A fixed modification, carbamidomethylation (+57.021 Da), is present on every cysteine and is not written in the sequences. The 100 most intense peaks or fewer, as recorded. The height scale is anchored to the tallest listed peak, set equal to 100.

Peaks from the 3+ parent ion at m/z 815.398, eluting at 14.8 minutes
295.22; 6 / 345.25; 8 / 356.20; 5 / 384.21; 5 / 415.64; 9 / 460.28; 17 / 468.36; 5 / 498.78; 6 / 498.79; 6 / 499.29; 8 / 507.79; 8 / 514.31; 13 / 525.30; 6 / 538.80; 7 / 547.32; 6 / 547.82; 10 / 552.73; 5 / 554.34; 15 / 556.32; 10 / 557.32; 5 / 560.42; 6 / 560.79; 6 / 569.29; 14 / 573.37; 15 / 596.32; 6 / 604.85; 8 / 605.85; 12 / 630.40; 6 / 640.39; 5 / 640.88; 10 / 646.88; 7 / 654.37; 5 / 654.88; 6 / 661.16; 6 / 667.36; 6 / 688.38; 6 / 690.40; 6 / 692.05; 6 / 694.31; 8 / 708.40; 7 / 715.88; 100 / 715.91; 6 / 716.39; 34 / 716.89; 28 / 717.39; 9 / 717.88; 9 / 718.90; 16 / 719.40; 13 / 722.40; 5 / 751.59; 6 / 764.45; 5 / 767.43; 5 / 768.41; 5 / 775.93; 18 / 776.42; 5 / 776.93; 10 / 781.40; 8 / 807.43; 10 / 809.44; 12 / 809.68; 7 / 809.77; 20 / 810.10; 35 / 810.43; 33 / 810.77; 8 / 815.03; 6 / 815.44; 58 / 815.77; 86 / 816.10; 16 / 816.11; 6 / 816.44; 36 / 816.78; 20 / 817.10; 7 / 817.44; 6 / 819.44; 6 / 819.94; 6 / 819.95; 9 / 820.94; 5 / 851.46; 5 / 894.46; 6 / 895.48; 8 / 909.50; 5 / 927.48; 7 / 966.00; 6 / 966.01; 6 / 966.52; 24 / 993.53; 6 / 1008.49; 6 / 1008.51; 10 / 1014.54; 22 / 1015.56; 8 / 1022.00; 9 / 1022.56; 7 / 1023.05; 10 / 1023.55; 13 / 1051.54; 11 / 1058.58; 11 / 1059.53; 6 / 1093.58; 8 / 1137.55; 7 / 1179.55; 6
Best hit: GSNAAIIHYSPPVENSSM[Oxidation]IDPTK (secure, 99%)
PTMs: oxidation on M18; Monoisotopic mass: 2443.1689 Da; Explained intensity: 32%; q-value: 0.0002; Precursor neutral mass: 2443.172 Da; Order not shown by the fragments: G1-A5, I7-H8, S17-M18, P21-K23
Peak assignments: {"345.25": "y3", "384.21": "b5-NH3", "460.28": "y4", "507.79": "b10++", "514.31": "b6", "556.32": "b11++ or y5-NH3", "569.29": "y10++", "573.37": "y5", "604.85": "b12++", "667.36": "y12++", "715.88": "y13++", "718.90": "b14++", "764.45": "b8", "775.93": "b15++", "807.43": "y7", "809.77": "parent-H2O+++", "810.43": "b16-H2O++", "819.44": "b16++", "894.46": "y8", "927.48": "b9", "966.00": "y17++", "1008.51": "y9", "1014.54": "b10", "1015.56": "b10 M+1", "1022.56": "y18++", "1137.55": "y10"}

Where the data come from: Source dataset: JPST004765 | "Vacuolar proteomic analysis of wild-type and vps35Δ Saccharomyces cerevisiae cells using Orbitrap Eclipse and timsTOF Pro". The origin of the sample is Saccharomyces cerevisiae. Recorded for this sample: strain: BY4741; material: isolated vacuoles; genotype: wild type; time: stationary phase. The sample was digested using trypsin. Fragment masses are of low resolution, good to about 0.5 m/z.